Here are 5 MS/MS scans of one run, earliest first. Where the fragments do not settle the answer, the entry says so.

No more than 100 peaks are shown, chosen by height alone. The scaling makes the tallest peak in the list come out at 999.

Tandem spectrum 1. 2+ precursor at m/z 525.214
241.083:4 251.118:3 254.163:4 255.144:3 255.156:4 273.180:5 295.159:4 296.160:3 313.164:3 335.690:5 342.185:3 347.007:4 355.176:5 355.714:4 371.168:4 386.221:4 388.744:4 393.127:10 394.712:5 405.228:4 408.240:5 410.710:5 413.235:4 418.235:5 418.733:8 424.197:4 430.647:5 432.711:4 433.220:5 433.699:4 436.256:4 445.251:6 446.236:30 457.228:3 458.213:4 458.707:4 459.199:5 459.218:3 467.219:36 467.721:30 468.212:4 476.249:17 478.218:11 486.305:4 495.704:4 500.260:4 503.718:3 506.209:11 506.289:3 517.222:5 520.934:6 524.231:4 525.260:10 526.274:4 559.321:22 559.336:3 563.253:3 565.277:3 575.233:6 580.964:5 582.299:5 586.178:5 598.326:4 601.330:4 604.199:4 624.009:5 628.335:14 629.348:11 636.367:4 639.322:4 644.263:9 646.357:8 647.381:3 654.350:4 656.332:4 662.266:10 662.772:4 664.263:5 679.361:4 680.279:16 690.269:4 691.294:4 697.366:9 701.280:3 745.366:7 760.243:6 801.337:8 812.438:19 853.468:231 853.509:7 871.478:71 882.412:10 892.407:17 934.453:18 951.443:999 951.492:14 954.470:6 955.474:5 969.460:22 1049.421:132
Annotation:
mz,ion
446.236,y4
559.321,y5 +L
882.412,y7 +RS(+79.97)
604.199,b4
254.163,y2-H2O
255.144,y2-NH3
628.335,y6-H3PO4
432.711,y7-H2O++
393.127,b3-H3PO4
506.209,b4-H3PO4
586.178,b4-H2O
680.279,b6-H3PO4
760.243,b6-H2O
1049.421,parent
Candidate: S(+79.97)RS(+79.97)LSSPR 0.90

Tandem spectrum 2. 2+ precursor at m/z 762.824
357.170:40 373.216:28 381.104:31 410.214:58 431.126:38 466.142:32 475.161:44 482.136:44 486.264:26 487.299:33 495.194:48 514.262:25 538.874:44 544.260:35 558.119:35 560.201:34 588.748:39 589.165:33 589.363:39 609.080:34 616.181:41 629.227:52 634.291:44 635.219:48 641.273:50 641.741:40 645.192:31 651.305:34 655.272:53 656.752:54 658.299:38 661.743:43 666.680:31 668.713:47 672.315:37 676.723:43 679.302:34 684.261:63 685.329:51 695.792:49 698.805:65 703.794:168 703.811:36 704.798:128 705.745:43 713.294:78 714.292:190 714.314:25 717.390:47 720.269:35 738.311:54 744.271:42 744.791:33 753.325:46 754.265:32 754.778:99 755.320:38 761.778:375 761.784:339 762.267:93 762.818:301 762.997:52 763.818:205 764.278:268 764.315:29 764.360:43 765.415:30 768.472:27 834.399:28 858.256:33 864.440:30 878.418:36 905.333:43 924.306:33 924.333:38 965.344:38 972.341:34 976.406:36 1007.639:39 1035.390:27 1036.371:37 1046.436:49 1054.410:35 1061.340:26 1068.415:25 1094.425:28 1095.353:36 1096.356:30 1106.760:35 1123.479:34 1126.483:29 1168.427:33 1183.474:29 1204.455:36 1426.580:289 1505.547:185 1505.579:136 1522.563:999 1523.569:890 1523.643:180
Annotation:
mz,ion
717.390,y7
1123.479,y9 +Y(+79.97)Y
641.273,y11++ +SA
698.805,y12++ +D
645.192,b6
1035.390,b9 +YQV
588.748,y10-H2O++
762.818,parent++
Candidate: GADSAY(+79.97)YQVGQTGK 0.80 or GADS(+79.97)AYYQVGQTGK 0.05

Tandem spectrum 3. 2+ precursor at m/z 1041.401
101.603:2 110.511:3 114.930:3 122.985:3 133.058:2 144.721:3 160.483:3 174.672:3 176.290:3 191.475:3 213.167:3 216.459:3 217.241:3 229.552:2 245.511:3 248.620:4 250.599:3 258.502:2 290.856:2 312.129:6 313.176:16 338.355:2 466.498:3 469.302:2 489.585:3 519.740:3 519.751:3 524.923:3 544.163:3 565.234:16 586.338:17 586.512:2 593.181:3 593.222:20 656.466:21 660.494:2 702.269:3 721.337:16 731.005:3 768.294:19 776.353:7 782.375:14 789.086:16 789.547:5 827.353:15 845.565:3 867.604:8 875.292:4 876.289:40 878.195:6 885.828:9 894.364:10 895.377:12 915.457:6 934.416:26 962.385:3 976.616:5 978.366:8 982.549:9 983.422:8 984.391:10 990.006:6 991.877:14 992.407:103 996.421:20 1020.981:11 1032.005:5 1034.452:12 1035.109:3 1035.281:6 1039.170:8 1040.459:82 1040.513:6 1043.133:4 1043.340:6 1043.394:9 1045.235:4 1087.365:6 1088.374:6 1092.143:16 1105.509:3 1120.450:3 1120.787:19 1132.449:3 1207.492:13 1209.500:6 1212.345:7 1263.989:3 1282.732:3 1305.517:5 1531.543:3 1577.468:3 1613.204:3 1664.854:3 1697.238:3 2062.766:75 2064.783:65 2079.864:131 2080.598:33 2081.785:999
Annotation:
mz,ion
894.364,y8
1207.492,y11 +PDT
875.292,b8
1087.365,b10 +PD
1305.517,y12-NH3
565.234,b6-H3PO4
1531.543,b14-H2O
992.407,parent-H3PO4++
2081.785,parent
1088.374,b10 iso1
Candidate: SHS(+79.97)PSSPDPDTPS(+79.97)PVGDSR 0.10 or S(+79.97)HSPSSPDPDTPS(+79.97)PVGDSR 0.10 or SHSPSS(+79.97)PDPDTPS(+79.97)PVGDSR 0.05 or SHS(+79.97)PSSPDPDTPSPVGDS(+79.97)R 0.05 or anything else 0.70

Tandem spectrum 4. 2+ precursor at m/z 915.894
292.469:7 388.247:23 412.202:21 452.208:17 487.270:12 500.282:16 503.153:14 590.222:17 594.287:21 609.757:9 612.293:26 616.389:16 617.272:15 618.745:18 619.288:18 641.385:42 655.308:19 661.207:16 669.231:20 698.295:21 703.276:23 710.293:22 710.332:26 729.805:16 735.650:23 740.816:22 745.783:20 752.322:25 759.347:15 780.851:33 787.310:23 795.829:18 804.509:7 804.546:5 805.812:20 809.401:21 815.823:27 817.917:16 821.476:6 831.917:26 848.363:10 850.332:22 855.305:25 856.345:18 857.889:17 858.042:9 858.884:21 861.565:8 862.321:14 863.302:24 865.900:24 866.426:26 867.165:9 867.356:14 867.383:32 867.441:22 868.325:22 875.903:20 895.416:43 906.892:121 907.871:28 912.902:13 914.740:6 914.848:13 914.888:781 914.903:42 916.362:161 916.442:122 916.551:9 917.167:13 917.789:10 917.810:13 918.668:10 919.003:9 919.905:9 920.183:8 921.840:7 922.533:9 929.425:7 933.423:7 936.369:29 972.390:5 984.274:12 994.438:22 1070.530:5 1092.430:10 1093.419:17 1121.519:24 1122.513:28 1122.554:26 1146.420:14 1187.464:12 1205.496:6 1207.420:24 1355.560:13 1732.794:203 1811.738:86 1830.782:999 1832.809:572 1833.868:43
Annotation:
mz,ion
388.247,y3 +GRR
641.385,y6 +PGV
895.416,y8 +SS(+79.97)
1121.519,y10 +PE
815.823,y14++
936.369,b8
612.293,b6-H3PO4
1092.430,b10-H3PO4
906.892,parent-H2O++
1830.782,parent
1122.513,y10 iso1
Candidate: VTNDIS(+79.97)PESS(+79.97)PGVGRR 0.60 or VT(+79.97)NDISPESS(+79.97)PGVGRR 0.15 or VTNDIS(+79.97)PES(+79.97)SPGVGRR 0.10 or anything else 0.15

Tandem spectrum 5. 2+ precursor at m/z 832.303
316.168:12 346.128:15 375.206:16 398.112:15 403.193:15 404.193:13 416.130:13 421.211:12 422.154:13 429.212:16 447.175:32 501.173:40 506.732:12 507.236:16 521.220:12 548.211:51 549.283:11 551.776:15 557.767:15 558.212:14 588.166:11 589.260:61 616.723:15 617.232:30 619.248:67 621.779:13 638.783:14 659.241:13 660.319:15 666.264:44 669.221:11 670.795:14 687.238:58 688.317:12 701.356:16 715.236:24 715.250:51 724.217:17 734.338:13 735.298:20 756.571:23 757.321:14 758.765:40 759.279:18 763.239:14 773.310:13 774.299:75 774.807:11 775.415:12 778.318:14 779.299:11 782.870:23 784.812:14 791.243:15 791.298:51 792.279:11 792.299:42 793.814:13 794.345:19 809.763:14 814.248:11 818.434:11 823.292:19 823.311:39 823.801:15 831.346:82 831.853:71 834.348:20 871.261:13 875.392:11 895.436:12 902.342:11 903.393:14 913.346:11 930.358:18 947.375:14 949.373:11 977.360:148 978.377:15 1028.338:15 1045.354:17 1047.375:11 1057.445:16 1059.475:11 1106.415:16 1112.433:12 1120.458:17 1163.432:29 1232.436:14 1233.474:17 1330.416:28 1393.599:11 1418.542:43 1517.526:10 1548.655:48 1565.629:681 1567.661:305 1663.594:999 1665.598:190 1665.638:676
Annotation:
mz,ion
548.211,y4
619.248,y5 +A
791.298,y7 +GD
977.360,y9 +GE
1163.432,y11 +GE
1330.416,y12 +S(+79.97)
715.250,y13++ +V
758.765,y14++ +S
501.173,b4
687.238,b6 +GE
1045.354,b10
1232.436,y12-H3PO4
616.723,y12-H3PO4++
666.264,y13-H3PO4++
1418.542,y14-H3PO4
316.168,b3-H2O
403.193,b4-H3PO4
589.260,b6-H3PO4
669.221,b6-H2O
947.375,b10-H3PO4
659.241,a6
823.292,parent-H2O++
1663.594,parent
792.299,y7 iso1
823.801,parent-H2O++ iso1
Candidate: FSVS(+79.97)GEGEGDATY(+79.97)GK 0.95

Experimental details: The biological material was derived from Homo sapiens. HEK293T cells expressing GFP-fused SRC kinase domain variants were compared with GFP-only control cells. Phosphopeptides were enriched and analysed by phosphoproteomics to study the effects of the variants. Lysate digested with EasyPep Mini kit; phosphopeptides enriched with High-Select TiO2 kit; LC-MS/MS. Experimental condition: strain: HEK293T; material: cell lysate; extract: TiO2 phosphopeptide enrichment. Proteins were subjected to digestion with trypsin.